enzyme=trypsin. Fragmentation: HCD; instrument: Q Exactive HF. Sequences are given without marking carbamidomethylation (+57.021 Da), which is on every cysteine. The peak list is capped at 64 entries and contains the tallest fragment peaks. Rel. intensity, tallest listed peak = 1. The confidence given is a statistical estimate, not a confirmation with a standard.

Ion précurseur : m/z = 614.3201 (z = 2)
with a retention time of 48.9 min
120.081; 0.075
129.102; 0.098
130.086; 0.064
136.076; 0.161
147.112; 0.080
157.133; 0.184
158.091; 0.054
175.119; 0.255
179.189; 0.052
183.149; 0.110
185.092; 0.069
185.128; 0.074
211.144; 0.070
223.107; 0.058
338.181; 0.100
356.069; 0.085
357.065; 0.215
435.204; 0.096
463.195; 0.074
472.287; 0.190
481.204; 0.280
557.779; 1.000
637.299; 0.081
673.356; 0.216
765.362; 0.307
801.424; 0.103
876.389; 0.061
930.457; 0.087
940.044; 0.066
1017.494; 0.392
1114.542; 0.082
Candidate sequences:
1. IPSEQSNPLSR (near certain, 99%)
Formula: C51H86N16O19
Monoisotopic mass: 1226.6255 Da
Mass error: +0.1 ppm
Intensity explained: 54%
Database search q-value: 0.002
Observed mass: 1226.626 Da
Order not fixed by the main ion series: S6-N7, P8-S10
Peak annotations: 175.119 -> y_1 | 472.287 -> y_4 | 673.356 -> y_6 | 801.424 -> y_7 | 930.457 -> y_8 | 1017.494 -> y_9 | 1114.542 -> y_10 | 557.779 -> y_10++ | 211.144 -> b_2 | 158.091 -> y_1-NH3 | 183.149 -> a_2 | 185.092 -> internal-PS